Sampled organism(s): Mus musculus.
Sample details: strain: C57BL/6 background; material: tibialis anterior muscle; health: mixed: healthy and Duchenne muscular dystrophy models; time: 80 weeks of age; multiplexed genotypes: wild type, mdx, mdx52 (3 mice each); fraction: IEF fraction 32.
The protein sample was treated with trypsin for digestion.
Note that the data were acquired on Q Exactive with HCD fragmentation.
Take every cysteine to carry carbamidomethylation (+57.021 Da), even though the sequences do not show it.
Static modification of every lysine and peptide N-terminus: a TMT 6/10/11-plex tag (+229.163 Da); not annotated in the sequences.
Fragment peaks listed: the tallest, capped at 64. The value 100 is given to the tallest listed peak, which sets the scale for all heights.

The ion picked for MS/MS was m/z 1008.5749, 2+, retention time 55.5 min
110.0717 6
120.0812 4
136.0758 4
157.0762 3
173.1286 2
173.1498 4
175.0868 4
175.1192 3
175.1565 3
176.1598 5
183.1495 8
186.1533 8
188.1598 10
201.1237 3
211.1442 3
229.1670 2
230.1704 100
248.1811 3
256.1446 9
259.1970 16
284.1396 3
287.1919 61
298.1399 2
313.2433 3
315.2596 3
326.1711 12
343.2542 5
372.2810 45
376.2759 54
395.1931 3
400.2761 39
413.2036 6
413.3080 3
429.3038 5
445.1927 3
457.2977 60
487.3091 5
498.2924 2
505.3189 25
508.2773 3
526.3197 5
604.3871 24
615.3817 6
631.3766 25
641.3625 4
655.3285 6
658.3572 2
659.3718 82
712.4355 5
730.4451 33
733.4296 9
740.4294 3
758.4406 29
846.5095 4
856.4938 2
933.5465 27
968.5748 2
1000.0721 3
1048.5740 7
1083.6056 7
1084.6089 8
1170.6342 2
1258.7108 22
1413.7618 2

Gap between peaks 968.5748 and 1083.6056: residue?
Between the peaks lies a gap of 115.0308, matching aspartate (D), for which the residue mass is 115.0269.

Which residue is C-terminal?
It is lysine (K).

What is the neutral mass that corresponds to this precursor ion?
2015.135 Da, which is the difference m/z − 1.00728 multiplied by 2.

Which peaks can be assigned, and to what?
376.2759 y1+ +K, 505.3189 y2+ +E, 604.3871 y3+ +V, 733.4296 y4+ +E, 846.5095 y5+ +L, 933.5465 y6+ +S, 1048.5740 y7+ +D, 1258.7108 y9+ +PI, 287.1919 b1+ +G, 400.2761 b2+ +I, 457.2977 b3+ +G, 659.3718 b4+ +W(ox), 758.4406 b5+ +V, 968.5748 b7+ +PI, 1083.6056 b8+ +D, 1170.6342 b9+ +S, 487.3091 y2-H2O+, 641.3625 b4-H2O+, 740.4294 b5-H2O+, 259.1970 a1+, 372.2810 a2+, 429.3038 a3+, 631.3766 a4+, 730.4451 a5+, 173.1286 SL-CO internal, 183.1495 PI-CO internal, 201.1237 SL internal, 211.1442 PI internal, 326.1711 PID internal, 413.2036 PIDS internal, 445.1927 DSLE internal, 655.3285 PIDSLE internal, 230.1704 tag ion, 1084.6089 b8+ isotope

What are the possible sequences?
GIGW(ox)VPIDSLEVEK
Estimated confidence: probable, 90%
Other possibilities: n/a

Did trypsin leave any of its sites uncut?
Zero missed sites.

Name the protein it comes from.
Nebulin (Neb, A0A571BF58), residues 1685 to 1698.

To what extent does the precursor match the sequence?
The m/z should be 1008.5745 in theory, so the error is +0.4 ppm.

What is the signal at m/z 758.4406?
The annotation at m/z 758.4406 is b5+, which stands for the first 5 residues (GIGWV), charge 1+.